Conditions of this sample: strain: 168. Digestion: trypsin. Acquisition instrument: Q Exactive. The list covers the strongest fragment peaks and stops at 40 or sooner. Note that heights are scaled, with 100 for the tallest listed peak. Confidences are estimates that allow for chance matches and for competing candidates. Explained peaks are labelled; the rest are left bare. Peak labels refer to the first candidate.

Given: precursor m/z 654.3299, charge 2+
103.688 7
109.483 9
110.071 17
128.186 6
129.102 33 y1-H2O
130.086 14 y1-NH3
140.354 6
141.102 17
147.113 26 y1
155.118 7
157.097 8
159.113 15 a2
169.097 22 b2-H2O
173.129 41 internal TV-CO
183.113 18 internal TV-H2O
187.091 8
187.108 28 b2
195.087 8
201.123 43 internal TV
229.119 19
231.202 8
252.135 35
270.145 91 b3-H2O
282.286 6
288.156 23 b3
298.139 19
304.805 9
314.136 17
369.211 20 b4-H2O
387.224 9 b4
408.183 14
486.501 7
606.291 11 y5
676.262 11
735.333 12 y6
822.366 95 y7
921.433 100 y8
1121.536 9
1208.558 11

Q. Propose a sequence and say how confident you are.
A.
1) VSTVVSENDMVK (confident)

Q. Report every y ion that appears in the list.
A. y1, y5, y6, y7 and y8.

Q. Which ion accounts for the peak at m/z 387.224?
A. It is b4 at m/z 387.224: the first 4 residues (VSTV), charge 1+.

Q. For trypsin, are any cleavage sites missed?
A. Zero.

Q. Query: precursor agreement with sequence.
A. Theoretical m/z 654.3292; mass error +1.1 ppm.